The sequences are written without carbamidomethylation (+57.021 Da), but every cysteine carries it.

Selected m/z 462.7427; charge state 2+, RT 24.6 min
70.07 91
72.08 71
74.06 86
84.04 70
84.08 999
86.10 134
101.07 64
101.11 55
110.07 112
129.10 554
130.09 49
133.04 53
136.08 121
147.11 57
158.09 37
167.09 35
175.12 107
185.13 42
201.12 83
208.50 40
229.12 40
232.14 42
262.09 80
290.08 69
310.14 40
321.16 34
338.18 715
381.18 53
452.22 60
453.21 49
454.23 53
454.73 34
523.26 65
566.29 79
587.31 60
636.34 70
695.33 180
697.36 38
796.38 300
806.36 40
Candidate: KTELDYR (99%)
Calculated mass: 923.4712 Da; Precursor mass error: -0.4 ppm; Explained intensity: 62%; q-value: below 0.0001; Protein match: Polyketide cyclase/dehydrase (RAM_22755, A0A9R0U9U1); Measured neutral mass: 923.471 Da; Residues the ladder does not order: none
Assigned peaks: 74.06 [imm T], 84.04 [imm E-H2O], 84.08 [imm K-NH3], 86.10 [imm L/I], 101.11 [a1], 136.08 [imm Y], 158.09 [y1-NH3], 175.12 [y1], 321.16 [y2-NH3], 338.18 [y2], 453.21 [y3], 454.23 [precursor-NH3++], 566.29 [y4], 587.31 [b5], 695.33 [y5], 796.38 [y6]

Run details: Biological source: Amycolatopsis mediterranei S699. Recorded for this sample: material: cells. The proteins had been digested by trypsin. The experiment used Q Exactive as its mass spectrometer.